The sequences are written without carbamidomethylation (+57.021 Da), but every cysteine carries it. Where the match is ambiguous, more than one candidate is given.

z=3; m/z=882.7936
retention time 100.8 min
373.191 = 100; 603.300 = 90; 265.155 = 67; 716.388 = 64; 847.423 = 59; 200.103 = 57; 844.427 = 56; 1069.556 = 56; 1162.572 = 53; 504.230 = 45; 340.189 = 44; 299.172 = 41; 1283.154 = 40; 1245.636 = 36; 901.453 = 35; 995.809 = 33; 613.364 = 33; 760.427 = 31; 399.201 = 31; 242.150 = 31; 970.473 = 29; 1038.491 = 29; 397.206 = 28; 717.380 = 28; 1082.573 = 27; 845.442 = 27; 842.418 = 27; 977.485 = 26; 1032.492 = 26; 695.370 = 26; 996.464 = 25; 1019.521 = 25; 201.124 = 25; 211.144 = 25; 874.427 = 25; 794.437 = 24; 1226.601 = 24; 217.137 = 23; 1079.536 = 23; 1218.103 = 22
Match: MLQMVLQGSVGTTVNQGPLEVAQVF - 0.90
Formula: C116H192N30O36S2; Intensity explained: 41%; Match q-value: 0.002; Source protein: Dedicator of cytokinesis protein 7 (DOCK7, Q96N67); Residues: 2020-2044; Species: Homo sapiens; Specificity: one end was not made by the enzyme
Fragment matches: 217.137 (a2), 265.155 (y2), 299.172 (int LQG), 340.189 (int PLE), 373.191 (b3), 397.206 (int GPLE), 399.201 (int VNQG), 504.230 (b4), 603.300 (b5), 716.388 (b6), 1069.556 (b10-H2O), 1245.636 (b12)

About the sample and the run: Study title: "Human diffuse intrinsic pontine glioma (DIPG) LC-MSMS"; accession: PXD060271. Species of origin: Homo sapiens. The sample: material: cells; extract: anti-Flag immunoprecipitation. The protein sample was treated with trypsin for digestion. Instrument: Q Exactive HF; fragmentation: HCD.